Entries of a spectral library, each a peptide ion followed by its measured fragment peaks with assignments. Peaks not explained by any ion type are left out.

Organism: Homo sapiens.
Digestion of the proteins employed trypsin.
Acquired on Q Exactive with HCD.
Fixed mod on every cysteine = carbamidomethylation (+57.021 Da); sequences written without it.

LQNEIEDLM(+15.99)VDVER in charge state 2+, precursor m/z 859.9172
(1121.512, 100) "y9"
(1057.513, 72) "y9-CH4SO"
(242.150, 71) "b2"
(1413.683, 61) "y12-CH4SO"
(1477.682, 55) "y12"
(1234.596, 55) "y10"
(992.469, 49) "y8"
(1170.598, 44) "y10-CH4SO"
(485.235, 36) "b4"
(764.358, 35) "y6"
(244.093, 35) "internal NE"
(877.443, 34) "y7"
(928.471, 33) "y8-CH4SO"
(403.229, 32) "y3"
(518.256, 28) "y4"
(225.123, 26) "b2-NH3"
(617.324, 24) "y5"
(813.445, 24) "y7-CH4SO"
(356.192, 24) "b3"
(357.176, 22) "internal NEI"
(468.208, 20) "b4-NH3"
(175.119, 19) "y1"
(1363.639, 19) "y11"
(1299.641, 17) "y11-CH4SO"
(700.361, 16) "y6-CH4SO"
(226.082, 14) "internal NE-H2O"
(1103.502, 13) "y9-H2O"
(304.161, 12) "y2"
(372.151, 11) "internal QNE"
(339.166, 11) "b3-NH3"
(457.240, 9) "a4"
(243.109, 9) "internal QN"
(794.367, 8) "y13-H2O(2+)"
(216.098, 8) "internal NE-CO"
Certainty: very strong

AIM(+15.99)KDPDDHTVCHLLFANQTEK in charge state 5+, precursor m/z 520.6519
(157.133, 100) "a2"
(120.081, 85) "imm F"
(768.830, 79) "b13(2+)"
(110.071, 75) "imm H"
(129.102, 56) "y1-H2O"
(147.112, 51) "y1"
(512.889, 51) "b13(3+)"
(377.202, 49) "y3"
(550.584, 46) "b14(3+)"
(575.284, 42) "b5"
(258.144, 42) "y2-H2O"
(488.233, 35) "y4-NH3"
(130.086, 33) "y1-NH3"
(588.279, 28) "b15(3+)"
(185.128, 26) "b2"
(825.378, 22) "b14(2+)"
(391.163, 22) "internal M(+15.99)KD"
(820.382, 21) "y7-NH3"
(837.407, 21) "y7"
(700.301, 19) "b12(2+)"
(276.155, 19) "y2"
(276.137, 15) "internal M(+15.99)K"
(619.303, 15) "y5"
(101.071, 15) "imm Q"
(332.163, 14) "b3"
(787.362, 14) "b7"
(933.467, 14) "y8-NH3"
Certainty: very strong

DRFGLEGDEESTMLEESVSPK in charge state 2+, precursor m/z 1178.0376
(244.165, 100) "y2"
(331.197, 65) "y3"
(1120.520, 55) "y20(2+)"
(1169.028, 46) "parent-H2O(2+)"
(890.398, 40) "b8"
(2111.905, 29) "b19"
(517.297, 27) "y5"
(1467.602, 26) "b13"
(1580.685, 25) "b14"
(1709.728, 21) "b15"
(2024.876, 21) "b18"
(1465.667, 19) "y13"
(1838.773, 19) "b16"
(646.340, 19) "y6"
(129.102, 19) "y1-H2O"
(718.351, 16) "b6"
(775.378, 16) "b7"
(1996.887, 15) "a18"
(1148.479, 15) "b10"
(147.113, 15) "y1"
(226.154, 14) "y2-H2O"
(855.366, 14) "b15(2+)"
(2093.889, 12) "b19-H2O"
(1336.571, 12) "b12"
(725.297, 11) "b13-H2O(2+)"
(1207.583, 11) "y11"
(1637.717, 11) "y15"
(790.848, 9) "b14(2+)"
(1235.512, 9) "b11"
(1925.800, 9) "b17"
(659.779, 9) "b12-H2O(2+)"
Certainty: very strong

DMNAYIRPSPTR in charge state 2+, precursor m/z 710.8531
(653.338, 100) "y11(2+)"
(175.119, 32) "y1"
(557.303, 31) "y5"
(972.524, 23) "y8-NH3"
(809.461, 23) "y7-NH3"
(702.339, 20) "parent-NH3(2+)"
(696.379, 17) "y6-NH3"
(361.117, 15) "b3"
(432.154, 15) "b4"
(1043.562, 14) "y9-NH3"
(219.079, 14) "a2"
(864.402, 13) "b7"
(1246.585, 13) "b11"
(701.844, 12) "parent-H2O(2+)"
(247.074, 9) "b2"
(1157.603, 9) "y10-NH3"
(1218.592, 8) "a11"
Certainty: very strong

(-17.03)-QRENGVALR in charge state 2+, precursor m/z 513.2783
(175.119, 100) "y1"
(738.351, 63) "b7"
(359.240, 38) "y3"
(851.434, 38) "b8"
(823.440, 34) "a8"
(758.414, 33) "y7"
(667.315, 28) "b6"
(515.329, 26) "y5"
(629.372, 26) "y6"
(268.140, 18) "b2"
(158.092, 18) "y1-NH3"
(504.764, 18) "parent-NH3(2+)"
(504.272, 16) "parent-H2O(2+)"
(271.176, 16) "y2-NH3"
(639.319, 15) "a6"
(288.203, 14) "y2"
(710.358, 13) "a7"
(551.220, 13) "b5-NH3"
(251.113, 13) "b2-NH3"
(568.248, 11) "b5"
(112.087, 10) "imm R-NH3"
(342.213, 10) "y3-NH3"
Certainty: very strong